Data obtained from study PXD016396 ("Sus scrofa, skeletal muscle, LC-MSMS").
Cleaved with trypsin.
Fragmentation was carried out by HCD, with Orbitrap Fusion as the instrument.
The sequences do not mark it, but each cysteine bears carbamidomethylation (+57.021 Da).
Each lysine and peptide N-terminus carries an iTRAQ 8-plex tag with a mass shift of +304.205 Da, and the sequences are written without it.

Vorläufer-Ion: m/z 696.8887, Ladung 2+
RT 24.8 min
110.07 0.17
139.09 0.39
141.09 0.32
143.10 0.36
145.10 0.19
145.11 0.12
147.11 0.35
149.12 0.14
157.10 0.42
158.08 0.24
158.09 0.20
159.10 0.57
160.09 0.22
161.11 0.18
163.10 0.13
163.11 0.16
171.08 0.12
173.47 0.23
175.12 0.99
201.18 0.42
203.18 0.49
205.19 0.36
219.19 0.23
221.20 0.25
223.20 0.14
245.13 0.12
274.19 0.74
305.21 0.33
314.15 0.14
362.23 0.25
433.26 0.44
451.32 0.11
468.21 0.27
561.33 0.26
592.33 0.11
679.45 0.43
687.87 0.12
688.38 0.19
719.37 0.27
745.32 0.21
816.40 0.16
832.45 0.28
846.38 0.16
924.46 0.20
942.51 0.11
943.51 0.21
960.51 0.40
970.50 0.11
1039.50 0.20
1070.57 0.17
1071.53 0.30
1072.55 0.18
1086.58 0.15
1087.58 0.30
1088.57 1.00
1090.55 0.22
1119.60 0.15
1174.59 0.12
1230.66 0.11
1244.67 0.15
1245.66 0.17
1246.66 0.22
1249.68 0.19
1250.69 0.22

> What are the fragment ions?
175.12 [y1], 274.19 [y2], 960.51 [y8], 832.45 [y7], 719.37 [y6], 561.33 [b2], 158.09 [y1-NH3], 688.38 [prec-NH3++], 1119.60 [b7], 942.51 [y8-H2O]

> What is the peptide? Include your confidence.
{"QQLTNTEVR": "very high, 99%"}

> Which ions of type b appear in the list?
b2 and b7.